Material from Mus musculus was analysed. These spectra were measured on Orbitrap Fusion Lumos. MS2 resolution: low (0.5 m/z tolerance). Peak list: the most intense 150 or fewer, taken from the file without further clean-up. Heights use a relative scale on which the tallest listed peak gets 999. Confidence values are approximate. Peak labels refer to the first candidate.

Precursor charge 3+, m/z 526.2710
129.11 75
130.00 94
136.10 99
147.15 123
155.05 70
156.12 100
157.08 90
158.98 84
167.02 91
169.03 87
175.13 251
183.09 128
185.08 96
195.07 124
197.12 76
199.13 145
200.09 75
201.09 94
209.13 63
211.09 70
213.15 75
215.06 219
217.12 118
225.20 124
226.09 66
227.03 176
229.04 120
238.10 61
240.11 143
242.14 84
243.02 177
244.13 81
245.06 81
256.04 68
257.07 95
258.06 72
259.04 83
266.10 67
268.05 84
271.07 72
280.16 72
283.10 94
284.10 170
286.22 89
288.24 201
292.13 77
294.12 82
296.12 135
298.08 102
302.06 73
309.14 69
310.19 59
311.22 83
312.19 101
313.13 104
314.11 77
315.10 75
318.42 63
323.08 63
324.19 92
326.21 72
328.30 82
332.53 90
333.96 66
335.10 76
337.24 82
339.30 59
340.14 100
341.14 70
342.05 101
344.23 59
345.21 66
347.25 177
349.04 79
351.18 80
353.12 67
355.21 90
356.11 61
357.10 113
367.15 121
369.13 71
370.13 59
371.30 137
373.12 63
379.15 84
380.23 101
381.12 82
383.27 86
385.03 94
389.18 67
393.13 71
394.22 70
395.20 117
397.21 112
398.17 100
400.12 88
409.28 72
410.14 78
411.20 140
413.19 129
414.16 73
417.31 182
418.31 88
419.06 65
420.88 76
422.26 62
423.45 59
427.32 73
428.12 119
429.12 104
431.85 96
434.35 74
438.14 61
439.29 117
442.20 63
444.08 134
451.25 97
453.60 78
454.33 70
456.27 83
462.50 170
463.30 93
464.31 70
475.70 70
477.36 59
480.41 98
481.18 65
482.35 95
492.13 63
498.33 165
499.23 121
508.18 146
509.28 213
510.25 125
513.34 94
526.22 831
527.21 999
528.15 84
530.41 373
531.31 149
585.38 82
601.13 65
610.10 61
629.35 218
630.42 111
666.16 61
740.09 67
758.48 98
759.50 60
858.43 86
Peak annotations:
175.13: y1
225.20: b2-H2O
288.24: y2
371.30: b3
417.31: y3
442.20: b4
530.41: y4
531.31: y4 13C
629.35: y5
630.42: y5 13C
758.48: y6
759.50: y6 13C
Call: LEQALS(ph)PEVLELR (very strong)
PTMs: phosphorylation on S6; Chemical formula: C66H114N17O25P; Calculated mass: 1575.7909 Da; Intensity explained: 12%; Backbone bonds with an ion: 8 of 12; Protein: BolA-like protein 1 (Bola1, Q9D8S9); Position in protein: 40-52; Organism: Mus musculus; Order not fixed by the main ion series: L1-Q3, L5-P7